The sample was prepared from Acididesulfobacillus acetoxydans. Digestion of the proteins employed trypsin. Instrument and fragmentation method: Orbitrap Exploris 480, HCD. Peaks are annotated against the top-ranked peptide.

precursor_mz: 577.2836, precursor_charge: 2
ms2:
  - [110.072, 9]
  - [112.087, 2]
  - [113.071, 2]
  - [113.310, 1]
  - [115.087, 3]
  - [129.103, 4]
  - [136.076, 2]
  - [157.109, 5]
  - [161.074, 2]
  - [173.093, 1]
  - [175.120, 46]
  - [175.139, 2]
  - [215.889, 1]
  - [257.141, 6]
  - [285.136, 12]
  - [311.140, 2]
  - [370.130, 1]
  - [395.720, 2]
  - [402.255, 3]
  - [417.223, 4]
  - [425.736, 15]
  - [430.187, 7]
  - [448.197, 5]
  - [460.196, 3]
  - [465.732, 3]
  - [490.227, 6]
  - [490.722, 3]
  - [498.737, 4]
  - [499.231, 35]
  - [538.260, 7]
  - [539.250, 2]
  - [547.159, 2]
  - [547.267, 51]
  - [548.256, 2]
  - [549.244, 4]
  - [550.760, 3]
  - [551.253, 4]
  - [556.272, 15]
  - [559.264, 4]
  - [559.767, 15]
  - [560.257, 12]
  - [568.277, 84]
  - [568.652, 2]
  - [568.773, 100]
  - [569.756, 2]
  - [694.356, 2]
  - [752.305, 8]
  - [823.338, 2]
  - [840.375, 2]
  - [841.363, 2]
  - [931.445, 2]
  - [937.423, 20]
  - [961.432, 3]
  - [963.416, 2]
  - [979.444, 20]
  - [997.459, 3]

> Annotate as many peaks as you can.
y_1 = 175.120 | y_3 = 402.255 | y_5 = 694.356 | y_6++ = 425.736 | b_4 = 460.196 | b_6 = 752.305 | b_7 = 823.338 | b_8 = 979.444 | b_8++ = 490.227 | y_1-H2O = 157.109 | y_6-NH3++ = 417.223 | b_8-H2O = 961.432 | a_2 = 161.074 | prec-H2O++ = 568.277 | prec-NH3++ = 568.773 | immonium R-NH3 = 112.087 | immonium Y = 136.076

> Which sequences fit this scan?
GMDRYEARR - very likely, 95%